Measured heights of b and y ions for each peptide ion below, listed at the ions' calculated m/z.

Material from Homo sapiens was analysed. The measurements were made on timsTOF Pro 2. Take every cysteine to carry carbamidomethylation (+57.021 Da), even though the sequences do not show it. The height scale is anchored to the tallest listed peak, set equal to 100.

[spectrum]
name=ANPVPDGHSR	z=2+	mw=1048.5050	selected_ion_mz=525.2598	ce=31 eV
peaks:
668.311/100% [y6];456.231/40% [y4];571.258/16% [y5];864.432/15% [y8];283.140/13% [b3]
651.310/7% [b7];767.379/6% [y7];382.208/6% [b4];399.210/5% [y3];479.261/5% [b5]

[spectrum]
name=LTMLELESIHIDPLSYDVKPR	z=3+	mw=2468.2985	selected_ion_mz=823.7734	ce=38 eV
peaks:
1189.621/100% [y10];941.507/98% [y16++];884.965/71% [y15++];1006.028/69% [y17++];588.306/67% [b5]
1074.594/61% [y9];1128.091/61% [y19++];459.264/60% [b4];803.431/57% [b14++];1439.764/57% [y12]
499.335/47% [y4];720.386/43% [y12++];1178.615/39% [y20++];777.425/33% [y6];651.856/31% [y11++]
820.444/31% [y14++];1062.570/31% [y18++];977.541/29% [y8];1395.719/14% [b12];1302.705/13% [y11]
400.267/12% [y3]

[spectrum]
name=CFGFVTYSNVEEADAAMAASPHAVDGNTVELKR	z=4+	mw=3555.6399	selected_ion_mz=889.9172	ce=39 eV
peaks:
512.196/100% [b4];644.409/95% [y5];1341.643/80% [y26++];1201.654/72% [y11];898.460/69% [y17++]
933.978/66% [y18++];611.265/62% [b5];1062.529/62% [y21++];1435.765/60% [y13];669.860/59% [y12++]
1175.519/58% [b10];1031.548/57% [y9];1027.010/56% [y20++];916.521/55% [y8];1522.797/53% [y14]
416.298/52% [y3];308.106/48% [b2];545.341/47% [y4];718.386/46% [y13++];1423.175/46% [y27++]
1130.616/45% [y10];1241.106/45% [y24++];969.497/43% [y19++];365.128/34% [b3];1127.050/32% [y22++]
1076.451/30% [b9];797.421/29% [y15++];712.312/28% [b6];761.902/28% [y14++];303.214/27% [y2]
875.376/27% [b7];1304.562/27% [b11];1191.571/25% [y23++];962.408/12% [b8];832.939/11% [y16++]

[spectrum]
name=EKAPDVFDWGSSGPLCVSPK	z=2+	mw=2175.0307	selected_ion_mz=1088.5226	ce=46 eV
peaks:
1088.505/100% [b9];800.433/60% [y7];541.262/54% [b5];430.266/50% [y4];902.425/49% [b8]
331.198/42% [y3];1274.620/38% [y12];1389.647/37% [y13];1319.590/36% [b12];590.297/34% [y5]
857.455/34% [y8];329.182/31% [b3];1088.541/26% [y11];1031.519/22% [y10];1586.749/11% [b15]
640.330/8% [b6];1536.715/8% [y14]

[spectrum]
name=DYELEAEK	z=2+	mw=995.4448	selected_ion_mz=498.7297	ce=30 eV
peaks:
721.304/100% [b6];650.267/70% [b5];347.193/67% [y3];521.224/30% [b4];147.113/29% [y1]
850.346/24% [b7];589.319/20% [y5];276.155/17% [y2];476.235/10% [y4];408.140/6% [b3]

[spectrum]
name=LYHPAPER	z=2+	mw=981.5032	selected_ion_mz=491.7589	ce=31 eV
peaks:
569.304/100% [y5];277.155/51% [b2];472.251/25% [y4];401.214/22% [y3];414.214/21% [b3]
706.363/21% [y6]

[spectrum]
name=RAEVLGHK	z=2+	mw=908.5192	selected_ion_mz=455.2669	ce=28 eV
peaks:
626.362/100% [b6];753.425/44% [y7];553.346/32% [y5];456.257/20% [b4];357.188/12% [b3]
569.341/12% [b5];763.421/10% [b7]

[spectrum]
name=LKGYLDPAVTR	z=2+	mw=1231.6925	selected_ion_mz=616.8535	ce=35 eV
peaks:
543.325/100% [y5];462.271/42% [b4];991.521/40% [y9];934.499/24% [y8];658.352/10% [y6]

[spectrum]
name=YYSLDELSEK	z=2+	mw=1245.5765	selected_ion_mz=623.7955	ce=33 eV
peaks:
605.314/100% [y5];833.425/93% [y7];1083.520/86% [y9];363.187/77% [y3];642.277/71% [b5]
476.271/49% [y4];920.457/46% [y8];720.341/41% [y6];414.166/34% [b3];327.134/33% [b2]